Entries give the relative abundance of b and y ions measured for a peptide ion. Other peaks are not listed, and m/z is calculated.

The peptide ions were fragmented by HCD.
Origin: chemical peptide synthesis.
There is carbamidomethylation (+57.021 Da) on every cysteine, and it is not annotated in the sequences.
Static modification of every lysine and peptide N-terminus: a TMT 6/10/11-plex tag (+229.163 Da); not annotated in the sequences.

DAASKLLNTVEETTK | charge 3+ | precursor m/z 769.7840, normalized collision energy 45
345.197 : 100 b1
376.276 : 68 y1
416.234 : 44 b2
466.284 : 64 b5²⁺
477.323 : 38 y2
487.271 : 41 b3
522.826 : 41 b6²⁺
574.303 : 26 b4
578.371 : 31 y3
579.368 : 29 b7²⁺
636.390 : 47 b8²⁺
686.914 : 20 b9²⁺
707.414 : 24 y4
736.448 : 5 b10²⁺
800.969 : 11 b11²⁺
836.456 : 19 y5
865.490 : 3 b12²⁺
931.561 : 9 b5
935.525 : 8 y6
1036.572 : 5 y7
1044.645 : 3 b6
1150.615 : 6 y8
1157.729 : 4 b7
1263.699 : 4 y9
1271.772 : 4 b8

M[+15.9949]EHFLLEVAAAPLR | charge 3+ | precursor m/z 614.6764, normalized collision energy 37
175.119 : 17 y1
322.157 : 94 b3²⁺
377.206 : 2 b1
385.256 : 14 y3
395.691 : 100 b4²⁺
452.233 : 56 b5²⁺
456.293 : 16 y4
506.248 : 10 b2
508.775 : 19 b6²⁺
527.330 : 36 y5
573.297 : 27 b7²⁺
598.367 : 66 y6
622.831 : 4 b8²⁺
643.307 : 56 b3
658.350 : 2 b9²⁺
697.436 : 45 y7
790.376 : 10 b4
826.478 : 47 y8
903.460 : 5 b5
939.562 : 36 y9
1016.544 : 1 b6
1052.646 : 12 y10
1199.715 : 2 y11

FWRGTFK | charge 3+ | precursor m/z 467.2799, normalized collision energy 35
262.176 : 10 y2²⁺
360.213 : 34 b3²⁺
376.276 : 100 y1
377.239 : 45 b1
388.724 : 5 b4²⁺
439.248 : 6 b5²⁺
512.300 : 21 y6²⁺
523.344 : 84 y2
563.318 : 35 b2
624.392 : 33 y3
681.413 : 74 y4
776.440 : 7 b4

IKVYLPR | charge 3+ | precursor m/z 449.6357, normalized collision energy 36
175.119 : 33 y1
272.172 : 18 y2
343.254 : 11 b1
350.760 : 24 b2²⁺
385.256 : 6 y3
400.294 : 54 b3²⁺
481.826 : 100 b4²⁺
502.826 : 25 y6²⁺
538.368 : 44 b5²⁺
548.319 : 12 y4
647.388 : 11 y5
700.512 : 1 b2
799.581 : 2 b3
962.644 : 5 b4
1004.645 : 1 y6

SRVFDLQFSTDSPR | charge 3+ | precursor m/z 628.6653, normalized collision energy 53
175.119 : 80 y1
237.155 : 46 b2²⁺
272.172 : 28 y2
286.690 : 6 b3²⁺
317.202 : 19 b1
359.204 : 61 y3
417.737 : 100 b5²⁺
473.303 : 9 b2
474.231 : 2 y4
538.309 : 11 b7²⁺
572.372 : 2 b3
575.278 : 4 y5
662.310 : 8 y6
719.440 : 4 b4
809.379 : 2 y7
834.467 : 20 b5
947.551 : 2 b6
1050.521 : 1 y9

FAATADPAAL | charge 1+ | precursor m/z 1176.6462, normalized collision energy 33
132.102 : 2 y1
203.139 : 2 y2
371.229 : 4 y4
377.239 : 17 b1
448.276 : 23 b2
519.313 : 24 b3
620.361 : 23 b4
691.398 : 15 b5
806.425 : 100 b6
903.477 : 4 b7
974.514 : 47 b8
1045.552 : 36 b9